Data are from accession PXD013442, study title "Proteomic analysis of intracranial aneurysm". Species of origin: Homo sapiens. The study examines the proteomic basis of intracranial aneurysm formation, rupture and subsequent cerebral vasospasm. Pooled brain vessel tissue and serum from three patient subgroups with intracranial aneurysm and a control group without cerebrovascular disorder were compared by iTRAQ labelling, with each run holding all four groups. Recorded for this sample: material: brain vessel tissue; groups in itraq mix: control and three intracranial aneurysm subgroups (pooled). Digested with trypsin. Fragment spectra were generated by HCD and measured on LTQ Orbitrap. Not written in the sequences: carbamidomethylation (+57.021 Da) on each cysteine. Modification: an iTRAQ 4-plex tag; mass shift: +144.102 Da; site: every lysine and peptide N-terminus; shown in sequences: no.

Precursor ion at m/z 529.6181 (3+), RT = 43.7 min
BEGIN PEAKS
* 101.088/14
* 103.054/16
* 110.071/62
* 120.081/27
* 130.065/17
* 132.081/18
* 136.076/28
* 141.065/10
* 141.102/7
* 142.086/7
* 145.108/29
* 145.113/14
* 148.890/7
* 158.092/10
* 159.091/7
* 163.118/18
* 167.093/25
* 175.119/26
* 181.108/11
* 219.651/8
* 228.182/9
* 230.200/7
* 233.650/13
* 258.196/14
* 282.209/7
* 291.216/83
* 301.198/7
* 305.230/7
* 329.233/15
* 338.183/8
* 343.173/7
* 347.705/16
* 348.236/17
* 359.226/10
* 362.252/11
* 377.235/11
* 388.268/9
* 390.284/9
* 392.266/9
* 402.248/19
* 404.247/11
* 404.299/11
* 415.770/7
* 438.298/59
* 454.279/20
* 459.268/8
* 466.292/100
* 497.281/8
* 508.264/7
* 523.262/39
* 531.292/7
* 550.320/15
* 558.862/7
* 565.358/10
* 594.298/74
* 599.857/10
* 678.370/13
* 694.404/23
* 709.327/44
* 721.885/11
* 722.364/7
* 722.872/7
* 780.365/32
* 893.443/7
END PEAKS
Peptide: IAHVELADAGQYR
Confidence in the match: 99%
Calculated mass: 1585.8334 Da | Precursor error: -0.6 ppm | Intensity explained: 51% | From protein: Basement membrane-specific heparan sulfate proteoglycan core protein (HSPG2, P98160) | Position in protein: 3542-3554 | Measured neutral mass: 1585.832 Da
Assigned peaks:
BEGIN PEAKS
* 101.088/14 [?]
* 103.054/16 [?]
* 110.071/62 [imm. H]
* 120.081/27 [?]
* 130.065/17 [?]
* 132.081/18 [?]
* 136.076/28 [imm. Y]
* 141.065/10 [?]
* 141.102/7 [?]
* 142.086/7 [?]
* 145.108/29 [?]
* 145.113/14 [?]
* 148.890/7 [?]
* 158.092/10 [y1-NH3]
* 159.091/7 [?]
* 163.118/18 [?]
* 167.093/25 [?]
* 175.119/26 [y1]
* 181.108/11 [?]
* 219.651/8 [?]
* 228.182/9 [?]
* 230.200/7 [a1]
* 233.650/13 [b3++]
* 258.196/14 [b1]
* 282.209/7 [?]
* 291.216/83 [?]
* 301.198/7 [?]
* 305.230/7 [?]
* 329.233/15 [b2]
* 338.183/8 [y2]
* 343.173/7 [?]
* 347.705/16 [b5++]
* 348.236/17 [?]
* 359.226/10 [?]
* 362.252/11 [?]
* 377.235/11 [?]
* 388.268/9 [?]
* 390.284/9 [?]
* 392.266/9 [?]
* 402.248/19 [?]
* 404.247/11 [b6++]
* 404.299/11 [?]
* 415.770/7 [?]
* 438.298/59 [a3]
* 454.279/20 [?]
* 459.268/8 [?]
* 466.292/100 [b3]
* 497.281/8 [b8++]
* 508.264/7 [?]
* 523.262/39 [y4]
* 531.292/7 [?]
* 550.320/15 [?]
* 558.862/7 [?]
* 565.358/10 [b4]
* 594.298/74 [y5]
* 599.857/10 [?]
* 678.370/13 [?]
* 694.404/23 [b5]
* 709.327/44 [y6]
* 721.885/11 [?]
* 722.364/7 [?]
* 722.872/7 [?]
* 780.365/32 [y7]
* 893.443/7 [y8]
END PEAKS